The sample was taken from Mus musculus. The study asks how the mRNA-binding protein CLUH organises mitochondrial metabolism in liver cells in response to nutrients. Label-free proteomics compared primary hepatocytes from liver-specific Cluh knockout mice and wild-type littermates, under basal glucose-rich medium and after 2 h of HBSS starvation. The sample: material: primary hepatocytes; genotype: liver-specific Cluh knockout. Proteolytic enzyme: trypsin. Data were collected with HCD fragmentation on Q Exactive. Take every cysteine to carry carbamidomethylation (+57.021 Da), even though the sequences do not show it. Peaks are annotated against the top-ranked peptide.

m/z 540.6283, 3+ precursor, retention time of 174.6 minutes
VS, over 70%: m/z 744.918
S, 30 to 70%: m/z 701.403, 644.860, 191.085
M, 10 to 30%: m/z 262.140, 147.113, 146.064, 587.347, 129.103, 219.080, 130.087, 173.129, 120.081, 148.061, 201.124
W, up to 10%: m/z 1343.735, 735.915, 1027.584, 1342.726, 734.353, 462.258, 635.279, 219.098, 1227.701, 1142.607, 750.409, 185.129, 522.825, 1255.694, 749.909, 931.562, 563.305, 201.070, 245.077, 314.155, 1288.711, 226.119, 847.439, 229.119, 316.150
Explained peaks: {"y1-18": 129.103, "y1-17": 130.087, "y1": 147.113, "internal SL-28": 173.129, "a2": 191.085, "b2-18": 201.070, "internal SL": 201.124, "b2": 219.080, "internal LD": 229.119, "internal DE": 245.077, "y2": 262.140, "b3-18": 314.155, "internal SLD": 316.150, "y4": 462.258, "y9^2": 522.825, "y5": 563.305, "y10^2": 587.347, "y11^2": 644.860, "y12^2": 701.403, "y13-18^2": 735.915, "y13^2": 744.918, "y8": 931.562, "y11": 1288.711}
Assignment: MSLDEIVRLTSIDK (0.99)
Molecular formula: C69H122N18O24S
Precursor error: +1.9 ppm
Explained intensity: 76%
Bond coverage: 10 of 13
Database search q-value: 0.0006
Species: Mus musculus
Cleavage: one end was not made by the enzyme